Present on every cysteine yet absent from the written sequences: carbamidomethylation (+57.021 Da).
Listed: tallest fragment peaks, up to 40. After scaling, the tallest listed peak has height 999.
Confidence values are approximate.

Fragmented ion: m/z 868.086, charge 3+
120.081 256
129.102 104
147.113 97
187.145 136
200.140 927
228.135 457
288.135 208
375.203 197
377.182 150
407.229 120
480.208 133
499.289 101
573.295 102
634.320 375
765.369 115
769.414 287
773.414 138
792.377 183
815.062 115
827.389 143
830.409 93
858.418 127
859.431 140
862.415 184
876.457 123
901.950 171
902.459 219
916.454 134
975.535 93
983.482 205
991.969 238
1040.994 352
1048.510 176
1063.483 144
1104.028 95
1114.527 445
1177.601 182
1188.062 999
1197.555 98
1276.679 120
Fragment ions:
y1 +K	147.11
y8	773.41
y9 +E	902.46
y11^2 +DK	573.30
y17^2	901.95
y18^2 +Y	983.48
y19^2 +D	1040.99
y20^2 +F	1114.53
y21^2 +F	1188.06
y21^3	792.38
b2 +NI	228.14
b3 +F	375.20
y1-H2O	129.10
a2	200.14
p-NH3^3	862.42
Imm-F	120.08
Likeliest peptide: NIFFDYSGRDLEDKEGEIQAGAK
Match confidence: 0.90
Runners-up: none
Mods: none
Monoisotopic mass: 2601.2347 Da
Share of listed intensity explained: 58%
Backbone bonds with an ion: 9 of 22
From protein: Cytoplasmic dynein 1 intermediate chain 2 (DYNC1I2, Q13409)
Organism: Homo sapiens
Neutral mass: 2601.236 Da

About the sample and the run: The sample comes from Homo sapiens. Experimental condition: clinical group: histologically normal; time: fetal; material: liver; extract: basic reversed-phase peptide fractionation; method: basic reversed-phase fractionation, LTQ Orbitrap Elite; fraction: 13. Fragmented using HCD.